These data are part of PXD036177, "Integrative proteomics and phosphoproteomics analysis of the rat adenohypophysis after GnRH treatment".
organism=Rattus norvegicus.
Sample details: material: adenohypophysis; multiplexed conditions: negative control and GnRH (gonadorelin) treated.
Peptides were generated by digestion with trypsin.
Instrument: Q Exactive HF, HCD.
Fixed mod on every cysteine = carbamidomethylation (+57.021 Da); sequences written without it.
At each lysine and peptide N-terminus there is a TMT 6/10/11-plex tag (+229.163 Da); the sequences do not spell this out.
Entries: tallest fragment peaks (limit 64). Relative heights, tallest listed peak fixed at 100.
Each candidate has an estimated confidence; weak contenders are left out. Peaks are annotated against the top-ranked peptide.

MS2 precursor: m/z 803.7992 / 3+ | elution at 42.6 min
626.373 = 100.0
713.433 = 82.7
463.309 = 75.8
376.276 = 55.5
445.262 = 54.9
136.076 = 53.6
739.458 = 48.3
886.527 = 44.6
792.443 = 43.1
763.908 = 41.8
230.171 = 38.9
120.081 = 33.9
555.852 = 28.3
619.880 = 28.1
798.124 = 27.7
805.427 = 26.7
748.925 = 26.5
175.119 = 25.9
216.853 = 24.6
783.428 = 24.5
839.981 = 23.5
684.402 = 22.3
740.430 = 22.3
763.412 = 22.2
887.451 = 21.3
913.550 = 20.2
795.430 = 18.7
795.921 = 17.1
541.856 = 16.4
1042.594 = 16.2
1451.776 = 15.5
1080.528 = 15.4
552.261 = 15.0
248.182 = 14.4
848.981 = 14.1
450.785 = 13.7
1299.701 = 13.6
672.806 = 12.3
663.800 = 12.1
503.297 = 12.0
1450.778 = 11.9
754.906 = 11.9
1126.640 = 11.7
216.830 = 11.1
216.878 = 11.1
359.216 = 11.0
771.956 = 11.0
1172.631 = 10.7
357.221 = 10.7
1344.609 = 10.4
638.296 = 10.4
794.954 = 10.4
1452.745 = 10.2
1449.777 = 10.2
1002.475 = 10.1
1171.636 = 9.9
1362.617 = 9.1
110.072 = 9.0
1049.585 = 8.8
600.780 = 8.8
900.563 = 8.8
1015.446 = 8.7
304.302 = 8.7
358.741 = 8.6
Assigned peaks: 175.119 = y1 | 503.297 = y5 | 713.433 = y7 | 357.221 = y7^2+ | 913.550 = y9 | 1042.594 = y10 | 1171.636 = y11 | 1299.701 = y12 | 359.216 = b1 | 358.741 = b2^2+ | 900.563 = b4 | 450.785 = b4^2+ | 555.852 = b6^2+ | 619.880 = b7^2+ | 684.402 = b8^2+ | 748.925 = b9^2+ | 792.443 = b10^2+ | 848.981 = b11^2+ | 783.428 = b10-H2O^2+ | 839.981 = b11-H2O^2+ | 798.124 = prec-NH3^3+ | 230.171 = cleaved tag | 1172.631 = y11 isotope
Best candidate: EKPSPIQEESIPIALSGR [99%]
Mods: only the fixed ones
Theoretical neutral mass: 2408.3681 Da
Precursor mass error: +3.2 ppm
Explained intensity: 36%
Cleavages seen: 11 of 17
From protein: Probable ATP-dependent RNA helicase DDX6 (Ddx6, D3ZD73)
Neutral mass: 2408.376 Da